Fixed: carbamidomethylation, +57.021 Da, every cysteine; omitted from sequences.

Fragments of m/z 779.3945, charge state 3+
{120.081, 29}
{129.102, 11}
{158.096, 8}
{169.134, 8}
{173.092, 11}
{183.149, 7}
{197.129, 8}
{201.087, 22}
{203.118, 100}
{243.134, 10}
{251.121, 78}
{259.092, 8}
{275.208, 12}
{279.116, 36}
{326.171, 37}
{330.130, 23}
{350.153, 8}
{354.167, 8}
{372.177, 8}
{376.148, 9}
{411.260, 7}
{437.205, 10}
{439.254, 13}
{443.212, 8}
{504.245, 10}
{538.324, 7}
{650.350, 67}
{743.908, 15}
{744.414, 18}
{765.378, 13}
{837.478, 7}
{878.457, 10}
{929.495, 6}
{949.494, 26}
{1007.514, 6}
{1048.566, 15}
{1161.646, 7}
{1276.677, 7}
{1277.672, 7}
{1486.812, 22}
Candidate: FMAEELEPLDLVALDPYDKK [99%]
PTMs: none
Molecular formula: C107H166N22O34S
Mass error: -1.7 ppm
What each peak is: F immonium = 120.08 | y1-H2O = 129.10 | internal-AE-CO = 173.09 | internal-AE = 201.09 | internal-EL = 243.13 | a2 = 251.12 | internal-EE = 259.09 | y2 = 275.21 | b2 = 279.12 | internal-PLD = 326.17 | internal-AEE = 330.13 | b3 = 350.15 | internal-EEL-H2O = 354.17 | internal-EEL = 372.18 | internal-DPY = 376.15 | internal-PLDL = 439.25 | internal-AEEL = 443.21 | internal-PYDK = 504.25 | internal-PLDLV = 538.32 | y5 = 650.35 | y13^2 = 743.91 | y13^2+i = 744.41 | y6 = 765.38 | y7 = 878.46 | y16^2 = 929.50 | y8 = 949.49 | y9 = 1048.57 | y10 = 1161.65 | y11 = 1276.68 | y11+i = 1277.67 | y13 = 1486.81

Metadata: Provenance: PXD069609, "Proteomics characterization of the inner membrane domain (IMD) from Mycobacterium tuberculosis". Organism of origin: Mycobacterium tuberculosis TBR27. Membrane fractions pelleted, SDS-PAGE short run, in-gel trypsin digestion; nanoLC on C18 column, 150 min gradient, Q Exactive DDA, HCD. Sample details: material: inner membrane domain fraction; medium: Middlebrook 7H9 with OADC. Protease: trypsin. Measured on Q Exactive.